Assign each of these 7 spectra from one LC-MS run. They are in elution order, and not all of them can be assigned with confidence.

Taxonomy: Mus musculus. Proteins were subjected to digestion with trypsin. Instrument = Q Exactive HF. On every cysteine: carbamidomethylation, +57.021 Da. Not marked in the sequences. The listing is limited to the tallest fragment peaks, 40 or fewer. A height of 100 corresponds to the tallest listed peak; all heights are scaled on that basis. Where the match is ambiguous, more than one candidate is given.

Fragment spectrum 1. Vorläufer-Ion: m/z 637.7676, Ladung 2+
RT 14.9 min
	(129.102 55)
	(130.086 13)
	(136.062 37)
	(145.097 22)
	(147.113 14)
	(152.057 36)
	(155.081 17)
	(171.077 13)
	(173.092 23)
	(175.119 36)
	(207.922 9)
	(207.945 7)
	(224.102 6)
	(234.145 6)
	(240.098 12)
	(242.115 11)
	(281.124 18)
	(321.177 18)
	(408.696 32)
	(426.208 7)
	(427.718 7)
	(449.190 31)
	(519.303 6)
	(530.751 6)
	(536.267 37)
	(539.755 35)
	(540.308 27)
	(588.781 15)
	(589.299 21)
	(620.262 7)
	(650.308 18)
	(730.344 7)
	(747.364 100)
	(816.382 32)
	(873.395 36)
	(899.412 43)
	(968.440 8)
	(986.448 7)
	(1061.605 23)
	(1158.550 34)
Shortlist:
  ATSTS(ph)PNSQSSK (0.98)
Theoretical neutral mass: 1273.5187 Da
Explained intensity: 47%
Order taken from the database: A1-T2, S3-S5, S8-Q9
Fragment matches:
- 147.113: y1
- 234.145: y2
- 321.177: y3
- 536.267: y5
- 650.308: y6
- 747.364: y7
- 173.092: b2
- 129.102: y1-H2O
- 130.086: y1-NH3
- 730.344: y7-NH3
- 816.382: y8-H3PO4
- 408.696: y8-H3PO4^2
- 155.081: b2-H2O
- 242.115: b3-H2O
- 145.097: a2
- 588.781: parent-H3PO4^2

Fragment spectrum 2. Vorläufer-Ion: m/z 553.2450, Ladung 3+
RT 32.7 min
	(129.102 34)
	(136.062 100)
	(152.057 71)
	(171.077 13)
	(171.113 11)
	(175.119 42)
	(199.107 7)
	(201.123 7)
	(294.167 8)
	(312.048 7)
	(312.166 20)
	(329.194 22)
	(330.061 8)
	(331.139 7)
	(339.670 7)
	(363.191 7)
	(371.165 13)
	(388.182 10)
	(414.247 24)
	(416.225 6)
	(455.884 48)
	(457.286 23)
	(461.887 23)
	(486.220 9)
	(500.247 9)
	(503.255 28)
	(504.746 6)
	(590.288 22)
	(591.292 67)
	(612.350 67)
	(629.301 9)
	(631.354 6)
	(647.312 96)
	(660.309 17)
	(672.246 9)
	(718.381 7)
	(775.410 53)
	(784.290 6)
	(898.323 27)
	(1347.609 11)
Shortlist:
  KSTGDS(ph)QNLGSSSPGR (0.40)
  KS(ph)TGDSQNLGSSSPGR (0.35)
  KST(ph)GDSQNLGSSSPGR (0.25)
These differ only in where the modification sits.
Fragment matches for the leading candidate:
- 175.119: y1
- 329.194: y3
- 416.225: y4
- 503.255: y5
- 590.288: y6
- 647.312: y7
- 784.290: b7
- 898.323: b8
- 312.166: y3-NH3
- 629.301: y7-H2O
- 199.107: b2-NH3

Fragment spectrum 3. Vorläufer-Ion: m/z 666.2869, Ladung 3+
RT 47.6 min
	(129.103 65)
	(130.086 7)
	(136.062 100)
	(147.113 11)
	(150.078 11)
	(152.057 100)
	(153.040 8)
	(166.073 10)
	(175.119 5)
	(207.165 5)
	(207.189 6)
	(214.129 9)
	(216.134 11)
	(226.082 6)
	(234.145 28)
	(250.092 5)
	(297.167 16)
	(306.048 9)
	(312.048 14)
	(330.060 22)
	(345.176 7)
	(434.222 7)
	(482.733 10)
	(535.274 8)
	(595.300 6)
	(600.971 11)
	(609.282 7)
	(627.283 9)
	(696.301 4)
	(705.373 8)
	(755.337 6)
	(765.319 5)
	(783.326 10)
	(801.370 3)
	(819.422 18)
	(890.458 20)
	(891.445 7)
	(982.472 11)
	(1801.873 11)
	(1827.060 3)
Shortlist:
  RGT(ph)GGSESS(ph)KANGLTAESK (0.30)
  RGT(ph)GGSES(ph)SKANGLTAESK (0.25)
  RGTGGS(ph)ESS(ph)KANGLTAESK (0.20)
  RGTGGS(ph)ES(ph)SKANGLTAESK (0.15)
These differ only in where the modification sits.
Fragment matches for the leading candidate:
- 147.113: y1
- 234.145: y2
- 434.222: y4
- 535.274: y5
- 705.373: y7
- 819.422: y8
- 890.458: y9
- 214.129: b2
- 129.103: y1-H2O
- 130.086: y1-NH3
- 216.134: y2-H2O
- 345.176: y3-H2O
- 297.167: b3-H3PO4
- 627.283: b7-H3PO4

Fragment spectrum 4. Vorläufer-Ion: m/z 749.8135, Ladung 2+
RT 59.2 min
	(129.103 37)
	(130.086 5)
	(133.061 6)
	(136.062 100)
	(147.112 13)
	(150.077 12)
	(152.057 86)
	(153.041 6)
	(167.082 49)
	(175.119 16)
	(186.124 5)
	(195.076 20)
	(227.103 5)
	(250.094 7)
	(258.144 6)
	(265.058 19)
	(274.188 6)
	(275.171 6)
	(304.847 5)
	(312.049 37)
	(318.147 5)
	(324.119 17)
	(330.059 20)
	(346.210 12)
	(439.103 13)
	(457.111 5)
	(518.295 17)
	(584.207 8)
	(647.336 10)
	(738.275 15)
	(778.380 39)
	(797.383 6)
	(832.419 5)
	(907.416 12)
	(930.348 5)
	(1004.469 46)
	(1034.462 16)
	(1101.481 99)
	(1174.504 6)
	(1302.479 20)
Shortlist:
  ETPS(ph)PEMETAAQK (0.60)
  ET(ph)PSPEMETAAQK (0.35)
These differ only in where the modification sits.
Fragment matches for the leading candidate:
- 147.112: y1
- 275.171: y2
- 346.210: y3
- 518.295: y5
- 647.336: y6
- 778.380: y7
- 907.416: y8
- 1004.469: y9
- 129.103: y1-H2O
- 130.086: y1-NH3
- 258.144: y2-NH3

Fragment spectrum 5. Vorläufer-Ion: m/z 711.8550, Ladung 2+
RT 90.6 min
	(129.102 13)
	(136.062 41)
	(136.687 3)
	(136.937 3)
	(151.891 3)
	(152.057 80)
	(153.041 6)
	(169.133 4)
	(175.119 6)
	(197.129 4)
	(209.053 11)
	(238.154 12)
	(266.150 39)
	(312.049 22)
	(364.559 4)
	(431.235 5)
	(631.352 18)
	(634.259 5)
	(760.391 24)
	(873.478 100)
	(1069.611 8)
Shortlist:
  VSS(ph)PVLETVQQR (0.65)
  VS(ph)SPVLETVQQR (0.30)
These differ only in where the modification sits.
Fragment matches for the leading candidate:
- 175.119: y1
- 431.235: y3
- 631.352: y5
- 760.391: y6
- 873.478: y7
- 1069.611: y9

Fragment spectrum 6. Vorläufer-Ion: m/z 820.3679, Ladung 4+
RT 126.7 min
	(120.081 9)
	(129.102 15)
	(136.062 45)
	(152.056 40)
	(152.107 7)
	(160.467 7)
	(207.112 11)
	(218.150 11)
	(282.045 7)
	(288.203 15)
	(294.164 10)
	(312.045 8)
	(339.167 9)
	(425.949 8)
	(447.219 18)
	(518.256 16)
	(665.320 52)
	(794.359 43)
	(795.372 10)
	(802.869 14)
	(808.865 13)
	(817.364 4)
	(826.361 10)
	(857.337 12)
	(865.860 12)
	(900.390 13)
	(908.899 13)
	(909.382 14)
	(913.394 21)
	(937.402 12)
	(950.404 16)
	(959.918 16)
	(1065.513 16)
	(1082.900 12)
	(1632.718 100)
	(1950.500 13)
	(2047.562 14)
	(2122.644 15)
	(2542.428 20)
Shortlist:
  HRS(ph)NSFSDEREFSAPSTPTGTLEFAGGDAK (0.30)
  HRSNS(ph)FSDEREFSAPSTPTGTLEFAGGDAK (0.25)
  HRSNSFS(ph)DEREFSAPSTPTGTLEFAGGDAK (0.20)
  HRSNSFSDEREFS(ph)APSTPTGTLEFAGGDAK (0.10)
  something else (0.15)
These differ only in where the modification sits.
Fragment matches for the leading candidate:
- 218.150: y2
- 447.219: y5
- 518.256: y6
- 665.320: y7
- 794.359: y8
- 1065.513: y11
- 294.164: b2
- 865.860: b14^2
- 129.102: y1-H2O
- 913.394: b8-H3PO4
- 1632.718: b14-H3PO4
- 857.337: b14-NH3^2
- 908.899: b16-H3PO4^2
- 282.045: int S(ph)N
- 120.081: imm(F)

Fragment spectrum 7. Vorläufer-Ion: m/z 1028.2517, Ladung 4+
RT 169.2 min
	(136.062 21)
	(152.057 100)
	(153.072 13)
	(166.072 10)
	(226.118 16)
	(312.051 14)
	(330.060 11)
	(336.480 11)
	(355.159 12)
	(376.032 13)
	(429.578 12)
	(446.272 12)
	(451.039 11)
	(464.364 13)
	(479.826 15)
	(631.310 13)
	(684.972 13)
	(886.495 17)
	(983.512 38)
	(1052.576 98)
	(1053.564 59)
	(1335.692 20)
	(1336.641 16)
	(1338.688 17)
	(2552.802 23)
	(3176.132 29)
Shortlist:
  GVHKEGSLGDELLPLGYAEPEPQEGASAGAPS(ph)PTLELASR (0.60)
  something else (0.40)
Fragment matches:
- 446.272: y4
- 886.495: y8
- 1335.692: b13
- 983.512: b19^2
- 1052.576: y10-H3PO4
- 1338.688: y14-H3PO4
- 226.118: int GAP
- 355.159: int EPQ
- 631.310: int PLGYAE